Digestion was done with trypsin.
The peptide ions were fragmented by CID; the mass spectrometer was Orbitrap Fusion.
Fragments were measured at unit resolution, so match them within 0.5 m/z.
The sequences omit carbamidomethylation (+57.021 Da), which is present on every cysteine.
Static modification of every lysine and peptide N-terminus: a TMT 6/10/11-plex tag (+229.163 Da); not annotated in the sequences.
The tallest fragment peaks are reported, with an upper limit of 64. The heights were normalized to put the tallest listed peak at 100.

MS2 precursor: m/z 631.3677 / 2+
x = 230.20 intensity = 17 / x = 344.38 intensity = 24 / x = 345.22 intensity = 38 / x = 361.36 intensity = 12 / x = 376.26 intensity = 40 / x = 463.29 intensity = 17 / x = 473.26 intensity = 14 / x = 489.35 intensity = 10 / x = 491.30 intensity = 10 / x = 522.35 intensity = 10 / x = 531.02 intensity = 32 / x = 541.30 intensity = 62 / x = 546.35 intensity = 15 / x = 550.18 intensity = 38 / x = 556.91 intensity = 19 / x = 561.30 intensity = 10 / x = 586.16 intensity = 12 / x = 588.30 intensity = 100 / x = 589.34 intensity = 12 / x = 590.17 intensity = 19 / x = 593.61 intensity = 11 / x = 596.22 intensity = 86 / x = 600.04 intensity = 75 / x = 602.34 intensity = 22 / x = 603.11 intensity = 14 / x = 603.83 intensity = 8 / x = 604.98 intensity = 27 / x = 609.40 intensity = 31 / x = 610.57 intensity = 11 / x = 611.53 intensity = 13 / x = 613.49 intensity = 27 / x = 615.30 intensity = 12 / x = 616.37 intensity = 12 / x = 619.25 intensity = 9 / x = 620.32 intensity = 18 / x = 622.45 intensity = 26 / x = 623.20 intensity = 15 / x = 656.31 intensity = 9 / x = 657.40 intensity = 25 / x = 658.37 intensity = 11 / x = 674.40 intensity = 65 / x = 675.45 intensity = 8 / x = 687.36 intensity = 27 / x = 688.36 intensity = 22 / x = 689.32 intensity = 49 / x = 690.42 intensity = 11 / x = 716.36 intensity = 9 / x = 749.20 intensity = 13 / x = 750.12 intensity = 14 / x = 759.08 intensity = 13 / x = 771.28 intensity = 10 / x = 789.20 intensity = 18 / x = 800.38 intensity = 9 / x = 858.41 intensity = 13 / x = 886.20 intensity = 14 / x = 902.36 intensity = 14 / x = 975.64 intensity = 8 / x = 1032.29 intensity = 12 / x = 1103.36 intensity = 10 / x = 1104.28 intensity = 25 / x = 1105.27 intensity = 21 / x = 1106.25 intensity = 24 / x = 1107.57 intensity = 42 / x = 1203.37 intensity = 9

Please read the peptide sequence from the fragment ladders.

The precursor appears at m/z 631.3677 with charge 2+; its neutral mass is 1260.721 Da.

In the y series, reading runs from the C-terminus and begins at water plus a proton (19.018):
y1 376.26: +357.24 = K(+229.16)
y2 489.35: +113.09 = L/I
y3 546.35: +57.00 = G
y4 674.40: +128.05 = Q
y6 975.64: +301.24 = maybe D + W; order not shown
Remaining mass between the last y ion and MH+: 286.09 = G with the terminal +229.16

b series read N-terminus first; origin at a proton (1.007):
b2 473.26: +472.25 = maybe D + Q, or E + N, or G + W, or R + S, after taking off the terminal +229.16; order not shown
b3 588.30: +115.04 = D
b4 716.36: +128.06 = Q
Subtracting water and the last b ion from MH+: 527.36 = an open gap

Given the precursor mass, the b ion at 473.26 and the y ion at 975.64 break bonds that are 186.16 apart: W

GWDQGLK matches; calculated mass 1260.723 Da. The mass differences alone cannot distinguish L from I.

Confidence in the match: 99%
Peaks accounted for:
b3 588.30
y4 674.40
y1 376.26
p-18(2+) 622.45
y4-17 657.40
y3 546.35
b2 473.26
b3 13C 589.34
y4-17 13C 658.37
y2 489.35
b4 716.36
y4 13C 675.45
y6 975.64